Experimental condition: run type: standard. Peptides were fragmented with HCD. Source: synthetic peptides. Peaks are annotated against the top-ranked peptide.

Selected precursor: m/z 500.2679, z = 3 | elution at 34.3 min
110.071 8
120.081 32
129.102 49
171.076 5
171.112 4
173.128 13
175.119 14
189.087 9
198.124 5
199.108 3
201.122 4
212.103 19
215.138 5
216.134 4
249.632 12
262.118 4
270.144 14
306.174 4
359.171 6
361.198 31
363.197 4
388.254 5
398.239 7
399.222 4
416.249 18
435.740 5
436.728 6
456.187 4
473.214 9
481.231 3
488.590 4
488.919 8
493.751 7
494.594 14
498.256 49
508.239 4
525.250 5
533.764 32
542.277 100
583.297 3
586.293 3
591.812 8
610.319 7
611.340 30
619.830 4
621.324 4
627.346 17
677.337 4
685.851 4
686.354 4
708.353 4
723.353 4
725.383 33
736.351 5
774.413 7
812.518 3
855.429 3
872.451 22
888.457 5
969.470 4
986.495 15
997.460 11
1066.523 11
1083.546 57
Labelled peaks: Imm-H = 110.07, Imm-F = 120.08, int. ST-H2O = 171.08, int. TV-CO = 173.13, y1 = 175.12, int. ST = 189.09, b2-H2O = 198.12, b2-NH3 = 199.11, int. TV = 201.12, int. PN = 212.10, b2 = 216.13, y3 2+ = 249.63, int. NF = 262.12, y4 2+ = 306.17, int. PNF = 359.17, y2 = 361.20, y5 2+ = 363.20, a4 = 388.25, b4-H2O = 398.24, b4-NH3 = 399.22, b4 = 416.25, y6 2+ = 436.73, int. PNFN = 473.21, y3-NH3 = 481.23, y7 2+ = 493.75, prec-NH3 3+ = 494.59, y3 = 498.26, y8-NH3 2+ = 533.76, y8 2+ = 542.28, y9-NH3 2+ = 583.30, int. PNFNL = 586.29, y9 2+ = 591.81, b6-NH3 = 610.32, y4 = 611.34, b6 = 627.35, y11-NH3 2+ = 677.34, y11 2+ = 685.85, y11 2+ isotope = 686.35, y5-NH3 = 708.35, int. PNFNLH = 723.35, y5 = 725.38, b7 = 774.41, y6-NH3 = 855.43, y6 = 872.45, b8 = 888.46, y7-NH3 = 969.47, y7 = 986.50, y8-NH3 = 1066.52, y8 = 1083.55
Suggested sequence: KSTVPNFNLHWR
Match confidence: 99%
PTMs: none
Observed mass: 1497.782 Da
Order taken from the database: none